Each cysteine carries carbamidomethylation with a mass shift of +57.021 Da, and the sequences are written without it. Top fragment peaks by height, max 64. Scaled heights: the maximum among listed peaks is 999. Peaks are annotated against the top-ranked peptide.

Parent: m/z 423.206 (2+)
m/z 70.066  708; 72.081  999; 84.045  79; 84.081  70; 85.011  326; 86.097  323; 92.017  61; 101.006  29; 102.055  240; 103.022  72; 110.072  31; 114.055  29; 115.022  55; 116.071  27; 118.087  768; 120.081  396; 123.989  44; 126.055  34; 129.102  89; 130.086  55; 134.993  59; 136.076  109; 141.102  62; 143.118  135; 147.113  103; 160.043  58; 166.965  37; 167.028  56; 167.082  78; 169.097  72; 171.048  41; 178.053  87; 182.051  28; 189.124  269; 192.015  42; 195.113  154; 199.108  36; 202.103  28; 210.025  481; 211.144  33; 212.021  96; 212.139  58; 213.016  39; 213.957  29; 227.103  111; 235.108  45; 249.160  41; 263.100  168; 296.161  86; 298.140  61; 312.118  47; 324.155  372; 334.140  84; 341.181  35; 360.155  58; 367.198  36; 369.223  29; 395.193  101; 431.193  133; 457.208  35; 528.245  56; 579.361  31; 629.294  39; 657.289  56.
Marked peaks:
y1 118.09
y2 189.12
b2 263.10
b3 334.14
b4 431.19
b5 528.25
b6 657.29
a2 235.11
a6 629.29
AP-CO internal 141.10
AP internal 169.10
PP internal 195.11
PE-CO internal 199.11
PE internal 227.10
PEA internal 298.14
PPE internal 324.16
APPE internal 395.19
immonium P 70.07
immonium V 72.08
immonium E-H2O 84.05
immonium E 102.06
immonium F 120.08
Likeliest peptide: FDAPPEAV - 98%
Modified residues: none; Formula: C39H56N8O13; From protein: Secretoglobin family 1D member 2 (SCGB1D2, O95969); Location: 49-56; Measured neutral mass: 844.397 Da; Residues the ladder does not order: F1-D2

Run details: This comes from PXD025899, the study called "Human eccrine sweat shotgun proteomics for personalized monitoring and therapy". organism=Homo sapiens. Experimental condition: material: eccrine sweat; clinical group: healthy. Proteolysis: trypsin. The experiment used Q Exactive Plus as its mass spectrometer. Charge deconvolution was applied to those fragments whose charge was readable.